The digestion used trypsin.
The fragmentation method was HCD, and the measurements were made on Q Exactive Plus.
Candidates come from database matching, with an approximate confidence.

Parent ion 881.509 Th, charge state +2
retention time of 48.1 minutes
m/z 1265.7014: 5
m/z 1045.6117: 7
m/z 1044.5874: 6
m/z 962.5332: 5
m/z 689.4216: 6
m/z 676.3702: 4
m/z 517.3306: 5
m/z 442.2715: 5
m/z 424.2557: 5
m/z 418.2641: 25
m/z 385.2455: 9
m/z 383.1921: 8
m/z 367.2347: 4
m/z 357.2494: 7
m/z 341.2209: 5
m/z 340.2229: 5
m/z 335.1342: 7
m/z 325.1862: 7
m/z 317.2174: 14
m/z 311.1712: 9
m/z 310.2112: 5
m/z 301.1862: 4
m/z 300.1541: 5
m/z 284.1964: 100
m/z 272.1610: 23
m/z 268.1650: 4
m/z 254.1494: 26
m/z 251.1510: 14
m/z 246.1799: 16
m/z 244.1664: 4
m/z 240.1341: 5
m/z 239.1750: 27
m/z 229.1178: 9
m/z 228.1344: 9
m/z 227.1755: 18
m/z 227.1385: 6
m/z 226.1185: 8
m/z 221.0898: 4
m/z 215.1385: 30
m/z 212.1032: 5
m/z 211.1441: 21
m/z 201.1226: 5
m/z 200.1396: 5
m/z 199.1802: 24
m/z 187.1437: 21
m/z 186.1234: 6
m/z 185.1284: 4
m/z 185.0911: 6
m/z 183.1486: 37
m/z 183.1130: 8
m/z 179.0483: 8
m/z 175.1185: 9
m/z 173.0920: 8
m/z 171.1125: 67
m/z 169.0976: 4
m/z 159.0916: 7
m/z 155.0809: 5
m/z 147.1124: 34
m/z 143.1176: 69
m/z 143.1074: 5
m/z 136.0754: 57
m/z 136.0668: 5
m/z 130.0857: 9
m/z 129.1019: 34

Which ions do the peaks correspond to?
129.1019 [y1-H2O+], 130.0857 [y1-NH3+], 136.0754 [imm(Y)], 143.1176 [a2+], 147.1124 [y1+], 155.0809 [internal AT-H2O], 171.1125 [b2+], 173.0920 [internal AT], 183.1130 [internal VT-H2O], 185.1284 [internal IA], 187.1437 [internal LT-CO], 199.1802 [internal II-CO], 200.1396 [internal NI-CO], 201.1226 [internal VT], 215.1385 [internal LT], 221.0898 [internal GY], 227.1755 [internal II], 228.1344 [internal NI], 246.1799 [y2+], 254.1494 [internal LTG-H2O], 272.1610 [internal LTG], 284.1964 [b3+], 317.2174 [y3+], 335.1342 [internal YGN], 385.2455 [internal ILTG], 418.2641 [y4+], 517.3306 [y5+], 689.4216 [y7+]

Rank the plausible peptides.
GIILTGYGNIATAVTAVK, high, 98%